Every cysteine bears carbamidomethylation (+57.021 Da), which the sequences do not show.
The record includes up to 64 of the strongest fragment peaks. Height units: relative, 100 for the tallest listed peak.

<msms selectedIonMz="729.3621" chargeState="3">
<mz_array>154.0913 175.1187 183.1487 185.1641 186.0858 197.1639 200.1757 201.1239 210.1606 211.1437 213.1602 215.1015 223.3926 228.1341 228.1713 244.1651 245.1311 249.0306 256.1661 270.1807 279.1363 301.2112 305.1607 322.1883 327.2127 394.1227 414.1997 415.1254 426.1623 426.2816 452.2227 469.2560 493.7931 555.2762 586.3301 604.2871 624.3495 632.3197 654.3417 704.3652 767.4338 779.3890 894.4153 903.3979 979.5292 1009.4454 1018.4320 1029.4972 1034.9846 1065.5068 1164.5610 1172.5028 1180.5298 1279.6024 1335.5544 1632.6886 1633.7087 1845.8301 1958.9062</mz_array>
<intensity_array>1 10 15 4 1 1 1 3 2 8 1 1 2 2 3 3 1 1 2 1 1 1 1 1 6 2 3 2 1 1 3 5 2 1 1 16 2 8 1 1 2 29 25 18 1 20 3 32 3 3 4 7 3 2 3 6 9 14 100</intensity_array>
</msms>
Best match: KVLGRPAEYYDDFYFFR
Certainty: confident
Also possible: n/a
Modified residues: none
Formula: C106H144N24O27
Calculated mass: 2185.0633 Da
Error: +0.5 ppm
Matched intensity: 72%
Cleavages seen: 13 of 16
From protein: Peptidase M3A/M3B catalytic domain-containing protein (NVIE_007480, A0A060HN31)
Order not fixed by the main ion series: G4-R5, P6-E8
Peak annotations: {"y1": 175.1187, "internal-VL-CO": 185.1641, "a2": 200.1757, "b2-H2O": 210.1606, "b2-NH3": 211.1437, "internal-VL": 213.1602, "b2": 228.1713, "internal-VLG": 270.1807, "y2-NH3": 305.1607, "y2": 322.1883, "internal-LGR": 327.2127, "internal-YDD": 394.1227, "internal-VLGR": 426.2816, "y3-NH3": 452.2227, "y3": 469.2560, "y4": 632.3197, "y5": 779.3890, "y6": 894.4153, "y7": 1009.4454, "y16++": 1029.4972, "y8": 1172.5028, "y9": 1335.5544, "y12": 1632.6886, "y14": 1845.8301, "y15": 1958.9062}

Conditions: Derived from Nitrososphaera viennensis EN76. Sample details: strain: EN76; material: cells; treatment: copper limitation (TETA chelator); time: 13 days; extract: TRIzol protein extract. Peptides were generated by digestion with trypsin. Acquisition was done on Q Exactive Plus. Charge deconvolution was applied to those fragments whose charge was readable.